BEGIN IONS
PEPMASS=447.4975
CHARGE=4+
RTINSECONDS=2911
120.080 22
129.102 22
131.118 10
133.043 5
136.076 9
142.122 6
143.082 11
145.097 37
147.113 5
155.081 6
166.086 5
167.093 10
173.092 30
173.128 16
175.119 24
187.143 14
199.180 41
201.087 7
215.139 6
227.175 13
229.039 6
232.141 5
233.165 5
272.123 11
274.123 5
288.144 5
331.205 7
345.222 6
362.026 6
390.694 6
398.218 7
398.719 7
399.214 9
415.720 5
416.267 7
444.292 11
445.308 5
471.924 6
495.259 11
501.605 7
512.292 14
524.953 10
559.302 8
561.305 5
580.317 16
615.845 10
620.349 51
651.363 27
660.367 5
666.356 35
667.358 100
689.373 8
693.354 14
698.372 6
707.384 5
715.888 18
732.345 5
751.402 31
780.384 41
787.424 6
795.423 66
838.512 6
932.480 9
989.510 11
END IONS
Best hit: ITAAEALKH(+57.02)PWISHR
Estimated confidence: 0.65
Other contenders: ITAAEALK(+57.02)HPWISHR, probability 0.10
Too few site-determining ions to place the modification firmly.
Peak labels (best match): 175.119 -> y1 | 399.214 -> y3 | 512.292 -> y4 | 698.372 -> y5 | 795.423 -> y6 | 398.218 -> y6++ | 989.510 -> y7 | 495.259 -> y7++ | 559.302 -> y8++ | 615.845 -> y9++ | 651.363 -> y10++ | 715.888 -> y11++ | 751.402 -> y12++ | 524.953 -> y13+++ | 215.139 -> b2 | 187.143 -> a2 | 272.123 -> int. AAE | 398.719 -> y6++ isotope

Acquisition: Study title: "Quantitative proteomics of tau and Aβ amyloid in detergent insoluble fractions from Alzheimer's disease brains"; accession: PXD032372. The analysed material came from Homo sapiens. Recorded for this sample: material: frontal cortex; clinical group: Alzheimer's disease. Proteolysis: trypsin. Acquisition: HCD on Orbitrap Eclipse.